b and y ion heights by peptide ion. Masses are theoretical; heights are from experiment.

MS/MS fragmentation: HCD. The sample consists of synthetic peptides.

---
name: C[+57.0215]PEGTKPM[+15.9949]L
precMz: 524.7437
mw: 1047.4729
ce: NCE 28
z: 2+
mz_array: [132.102, 258.091, 279.137, 376.190, 387.133, 444.155, 444.728, 459.196, 504.285, 545.202, 605.333, 662.354, 673.297, 770.350, 791.397, 888.450]
intensity_array: [50, 250, 40, 510, 410, 40, 1000, 110, 120, 60, 90, 660, 60, 20, 510, 210]
ion: ["y1", "b2", "y2", "y3", "b3", "b4", "y8^2", "b8^2", "y4", "b5", "y5", "y6", "b6", "b7", "y7", "y8"]

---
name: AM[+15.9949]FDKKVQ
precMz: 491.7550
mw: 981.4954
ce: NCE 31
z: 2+
mz_array: [147.076, 219.080, 246.145, 366.148, 369.186, 374.240, 382.719, 418.720, 456.236, 481.175, 502.335, 609.270, 617.362, 737.365, 764.430, 836.433]
intensity_array: [1000, 390, 200, 60, 20, 180, 300, 80, 440, 80, 300, 40, 360, 240, 920, 330]
ion: ["y1", "b2", "y2", "b3", "b6^2", "y3", "y6^2", "b7^2", "y7^2", "b4", "y4", "b5", "y5", "b6", "y6", "b7"]

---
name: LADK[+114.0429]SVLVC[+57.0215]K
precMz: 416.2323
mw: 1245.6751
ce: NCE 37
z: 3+
mz_array: [147.113, 185.128, 260.152, 300.155, 307.143, 315.166, 406.212, 519.296, 542.293, 618.364, 629.325, 705.396]
intensity_array: [130, 130, 10, 40, 1000, 20, 310, 210, 10, 40, 10, 70]
ion: ["y1", "b2", "y4^2", "b3", "y2", "b5^2", "y3", "y4", "b4", "y5", "b5", "y6"]